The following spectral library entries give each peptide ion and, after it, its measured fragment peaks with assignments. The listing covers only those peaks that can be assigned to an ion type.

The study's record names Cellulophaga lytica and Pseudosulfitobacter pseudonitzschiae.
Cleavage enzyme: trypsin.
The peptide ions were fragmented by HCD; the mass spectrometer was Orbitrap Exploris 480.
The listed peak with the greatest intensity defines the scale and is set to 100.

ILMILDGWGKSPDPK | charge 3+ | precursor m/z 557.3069
(104.0532,4) [imm(M)]; (129.1023,13) [y1-18]; (130.0865,2) [y1-17]
(147.1128,9) [y1]; (159.0917,2) [imm(W)]; (186.1239,3) [int GK]
(199.1807,56) [a2]; (201.1235,3) [int LD-28]; (217.1370,28) [int LM-28]
(226.1552,10) [y2-18]; (227.1758,32) [b2]; (229.1190,2) [int LD]
(244.1657,100) [y2]; (245.1328,22) [int LM]; (342.2030,2) [int ILD]
(358.2159,10) [b3]; (428.2117,2) [int KSPD]; (456.2447,5) [y4]
(471.2985,2) [b4]; (472.2201,2) [int LDGW]; (473.2430,2) [int MILD]
(486.2485,5) [y9(2+)]; (543.2787,8) [y5]; (543.7678,2) [y10(2+)]
(600.3069,10) [y11(2+)]; (656.8480,7) [y12(2+)]; (722.3682,13) [y13(2+)]
(778.9122,3) [y14(2+)]; (779.4089,4) [y14(2+) isotope]; (971.4938,9) [y9]
(1086.5219,12) [y10]; (1199.6023,12) [y11]
How sure: 0.99

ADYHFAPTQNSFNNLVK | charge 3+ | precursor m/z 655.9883
(101.0710,23) [imm(Q)]; (110.0713,25) [imm(H)]; (120.0808,21) [imm(F)]
(129.1023,52) [y1-18]; (130.0863,20) [y1-17]; (136.0758,22) [imm(Y)]
(147.1128,42) [y1]; (246.1820,11) [y2]; (401.6767,11) [b7(2+)]
(443.1996,11) [b8-18(2+)]; (487.1923,15) [b4]; (587.3522,23) [y5]
(606.2697,9) [a5]; (634.2604,37) [b5]; (677.3043,11) [a6]
(705.2991,100) [b6]; (734.4212,29) [y6]; (821.4517,30) [y7]
(885.3868,20) [b8-18]; (903.4044,13) [b8]; (918.4671,16) [y8-17]
(935.4958,46) [y8]; (1031.4659,9) [b9]; (1046.5314,11) [y9-17]
How sure: 0.99

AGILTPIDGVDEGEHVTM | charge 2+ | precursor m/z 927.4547
(110.0715,3) [imm(H)]; (171.1134,3) [int GI]; (183.1494,6) [int PI-28]
(187.1446,3) [int LT-28]; (197.1283,4) [int LT-18]; (201.1241,3) [int VT]
(211.1445,3) [int PI]; (214.1552,4) [a3]; (215.1390,9) [int LT]
(242.1500,35) [b3]; (251.1065,3) [y2]; (326.1688,4) [int PID]
(327.2392,9) [a4]; (355.2351,11) [b4]; (428.2870,14) [a5]
(438.2712,19) [b5-18]; (456.2815,21) [b5]; (487.2344,6) [y4]
(673.2985,6) [y6]; (699.8145,21) [y13(2+)]; (743.8594,6) [b15-18(2+)]
(750.3397,10) [y14(2+)]; (797.8762,3) [y15-18(2+)]; (802.3416,7) [y7]
(917.3704,9) [y8]; (918.4493,5) [p-18(2+)]; (918.9533,6) [p-18(2+) isotope]
(1073.4584,16) [y10]; (1188.4819,18) [y11]; (1301.5640,5) [y12]
(1380.6124,8) [y13-18]; (1398.6234,100) [y13]; (1499.6697,20) [y14]
(1612.7529,3) [y15]
How sure: 0.99

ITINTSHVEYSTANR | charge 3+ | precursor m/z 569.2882
(110.0711,8) [imm(H)]; (136.0754,31) [imm(Y)]; (175.1194,13) [y1]
(187.1441,77) [a2]; (197.1286,11) [b2-18]; (215.1391,47) [b2]
(216.0979,5) [int NT]; (225.0988,5) [int SH]; (228.1346,6) [int IN]
(310.2121,5) [b3-18]; (326.1459,6) [int TSH]; (329.1830,5) [int TIN]
(360.2019,7) [y3]; (440.1891,6) [int NTSH]; (461.2460,11) [y4]
(538.7584,35) [y9(2+)]; (548.2790,27) [y5]; (573.2678,4) [y10-18(2+)]
(582.2760,22) [y10(2+)]; (623.7903,7) [y11-18(2+)]; (632.8008,26) [y11(2+)]
(680.8137,15) [y12-18(2+)]; (681.3117,25) [y12-17(2+)]; (689.8206,88) [y12(2+)]
(711.3420,36) [y6]; (737.3568,10) [y13-18(2+)]; (737.8561,16) [y13-17(2+)]
(746.3633,100) [y13(2+)]; (787.8796,14) [y14-18(2+)]; (788.3760,18) [y14-17(2+)]
(796.8876,94) [y14(2+)]; (840.3867,69) [y7]; (939.4537,56) [y8]
(1076.5112,29) [y9]; (1163.5435,17) [y10]; (1264.5861,9) [y11]
(1378.6332,6) [y12]
How sure: 0.99